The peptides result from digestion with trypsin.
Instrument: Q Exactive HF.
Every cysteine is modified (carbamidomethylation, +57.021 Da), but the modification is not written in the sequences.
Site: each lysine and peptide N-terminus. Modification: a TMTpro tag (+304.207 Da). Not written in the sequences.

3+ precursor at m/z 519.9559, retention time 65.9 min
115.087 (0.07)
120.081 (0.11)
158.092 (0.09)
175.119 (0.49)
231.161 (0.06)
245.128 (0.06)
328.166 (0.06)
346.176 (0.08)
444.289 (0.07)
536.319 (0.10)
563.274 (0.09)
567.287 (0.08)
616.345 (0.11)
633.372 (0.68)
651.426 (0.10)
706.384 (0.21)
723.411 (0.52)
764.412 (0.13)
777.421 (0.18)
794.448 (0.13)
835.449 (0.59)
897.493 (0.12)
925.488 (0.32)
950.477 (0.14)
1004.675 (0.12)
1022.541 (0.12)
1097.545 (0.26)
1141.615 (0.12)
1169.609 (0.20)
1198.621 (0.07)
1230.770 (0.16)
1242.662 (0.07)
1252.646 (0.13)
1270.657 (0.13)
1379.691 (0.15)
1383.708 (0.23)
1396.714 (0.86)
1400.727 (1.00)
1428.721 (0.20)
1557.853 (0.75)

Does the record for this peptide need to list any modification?
No, there is none to report.

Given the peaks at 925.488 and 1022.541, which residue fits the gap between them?
gap=97.053; residue=proline (P); residue mass=97.053

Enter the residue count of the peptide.
Peptide length = 10 residues.

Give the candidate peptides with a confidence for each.
1. RFDAMPFTLR, 0.99

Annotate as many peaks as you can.
175.119 [y1 +R], 536.319 [y4 +FTL], 633.372 [y5 +P], 764.412 [y6 +M], 835.449 [y7 +A], 950.477 [y8 +D], 1097.545 [y9 +F], 231.161 [b1^2 +R], 723.411 [b3 +FD], 794.448 [b4 +A], 925.488 [b5 +M], 1022.541 [b6 +P], 1169.609 [b7 +F], 1270.657 [b8 +T], 158.092 [y1-NH3], 616.345 [y5-NH3], 706.384 [b3-NH3], 777.421 [b4-NH3], 1252.646 [b8-H2O], 897.493 [a5], 1141.615 [a7], 1242.662 [a8], 1557.853 [parent], 245.128 [int(PF)], 328.166 [int(PFT-H2O)], 346.176 [int(PFT)], 120.081 [Imm-F]

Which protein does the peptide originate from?
Proliferation-associated protein 2G4 (Pa2g4, Q6AYD3), residues 272 to 281.

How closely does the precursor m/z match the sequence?
By calculation the m/z is 519.9559, which means an error of 0.0 ppm.